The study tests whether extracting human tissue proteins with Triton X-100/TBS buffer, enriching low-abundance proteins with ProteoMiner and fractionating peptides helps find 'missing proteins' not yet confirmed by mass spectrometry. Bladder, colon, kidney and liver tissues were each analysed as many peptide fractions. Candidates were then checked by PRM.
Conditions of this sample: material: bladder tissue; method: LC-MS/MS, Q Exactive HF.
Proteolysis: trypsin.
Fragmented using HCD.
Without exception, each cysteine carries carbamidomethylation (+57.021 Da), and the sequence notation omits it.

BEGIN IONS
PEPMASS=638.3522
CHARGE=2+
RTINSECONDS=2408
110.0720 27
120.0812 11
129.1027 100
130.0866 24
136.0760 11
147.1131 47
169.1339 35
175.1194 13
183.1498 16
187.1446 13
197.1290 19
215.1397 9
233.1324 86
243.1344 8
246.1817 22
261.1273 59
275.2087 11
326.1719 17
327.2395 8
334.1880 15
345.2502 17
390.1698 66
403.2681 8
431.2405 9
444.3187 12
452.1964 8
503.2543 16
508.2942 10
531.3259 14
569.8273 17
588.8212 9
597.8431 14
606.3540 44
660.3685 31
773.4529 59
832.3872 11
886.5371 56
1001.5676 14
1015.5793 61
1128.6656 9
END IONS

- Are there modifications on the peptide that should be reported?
  Yes - oxidation on M1.

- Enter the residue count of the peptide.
  Residue count: 10.

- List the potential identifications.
  M(+15.99)LEILEQQKK (confidence 99%)

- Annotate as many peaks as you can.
  y(1) = 147.1131; y(2) = 275.2087; y(3) = 403.2681; y(4) = 531.3259; y(5) = 660.3685; y(6) = 773.4529; y(7) = 886.5371; y(8) = 1015.5793; y(8)^2+ = 508.2942; y(9) = 1128.6656; b(2) = 261.1273; b(3) = 390.1698; b(4) = 503.2543; y(1)-H2O = 129.1027; y(1)-NH3 = 130.0866; b(2)-CH4SO = 197.1290; b(3)-CH4SO = 326.1719; a(2) = 233.1324; prec-CH4SO^2+ = 606.3540; LE-CO internal = 215.1397; LE internal = 243.1344